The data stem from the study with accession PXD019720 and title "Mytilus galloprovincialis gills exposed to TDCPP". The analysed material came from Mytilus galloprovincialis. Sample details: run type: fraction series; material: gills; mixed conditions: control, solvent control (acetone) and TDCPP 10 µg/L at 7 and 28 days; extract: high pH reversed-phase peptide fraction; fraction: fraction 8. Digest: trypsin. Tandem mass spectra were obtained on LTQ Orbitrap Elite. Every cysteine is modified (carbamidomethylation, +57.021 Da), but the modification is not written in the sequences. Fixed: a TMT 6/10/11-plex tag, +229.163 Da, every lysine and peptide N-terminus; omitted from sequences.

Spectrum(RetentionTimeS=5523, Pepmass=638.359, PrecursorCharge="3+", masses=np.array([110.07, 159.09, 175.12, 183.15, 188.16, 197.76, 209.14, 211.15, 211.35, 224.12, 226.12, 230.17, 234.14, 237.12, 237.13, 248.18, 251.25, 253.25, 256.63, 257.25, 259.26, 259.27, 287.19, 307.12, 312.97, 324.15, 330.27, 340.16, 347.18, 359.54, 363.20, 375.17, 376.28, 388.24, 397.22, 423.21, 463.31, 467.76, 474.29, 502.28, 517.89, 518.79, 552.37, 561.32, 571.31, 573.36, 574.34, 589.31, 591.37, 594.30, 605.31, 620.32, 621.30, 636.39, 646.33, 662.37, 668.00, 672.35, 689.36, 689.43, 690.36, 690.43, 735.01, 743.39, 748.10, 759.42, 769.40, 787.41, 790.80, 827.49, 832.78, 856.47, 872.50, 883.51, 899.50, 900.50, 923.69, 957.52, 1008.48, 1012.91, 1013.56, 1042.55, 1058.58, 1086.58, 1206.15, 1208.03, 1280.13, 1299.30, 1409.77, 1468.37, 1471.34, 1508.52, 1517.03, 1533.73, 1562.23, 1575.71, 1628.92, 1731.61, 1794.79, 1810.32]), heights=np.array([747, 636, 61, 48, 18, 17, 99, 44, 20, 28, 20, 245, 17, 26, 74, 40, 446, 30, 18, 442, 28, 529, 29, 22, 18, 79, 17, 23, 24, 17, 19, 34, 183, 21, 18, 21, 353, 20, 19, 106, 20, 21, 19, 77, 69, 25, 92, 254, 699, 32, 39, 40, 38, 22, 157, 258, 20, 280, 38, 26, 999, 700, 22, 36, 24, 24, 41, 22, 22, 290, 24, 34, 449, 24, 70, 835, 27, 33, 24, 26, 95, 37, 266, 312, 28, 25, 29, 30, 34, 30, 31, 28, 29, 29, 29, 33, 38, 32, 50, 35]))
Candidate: GTGGSTPLWHVQSK, 0.99
Modifications: only the fixed ones; Molecular formula: C80[13C]8H139N21[15N]2O24; Calculated mass: 1912.0572 Da; Matched intensity: 71%; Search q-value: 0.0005; Protein match: SCO-spondin (MGAL_10B040589, A0A8B6DPQ0); Position in protein: 261-274; Organism: Mytilus galloprovincialis; Order taken from the database: none
Ion assignments: b6 (690.36), b8 (900.50), H immonium (110.07), y4 (690.43), y3 (591.37), W immonium (159.09), a8 (872.50), y2 (463.31), b9 (1086.58), y5 (827.49), b6-H2O (672.35), a9 (1058.58), a6 (662.37), b5 (589.31), tag ion (230.17), y1 (376.28), b4 (502.28), internal HV-CO (209.14), y3-NH3 (574.34), internal WH (324.15), a5 (561.32), internal HV (237.13), b5-H2O (571.31), internal PL-CO (183.15), internal PL (211.15), b13^2+ (769.40), b1 (287.19), y3-H2O (573.36), a7 (759.42), b7 (787.41), internal WHV (423.21), b2 (388.24), a4 (474.29), internal PLW (397.22)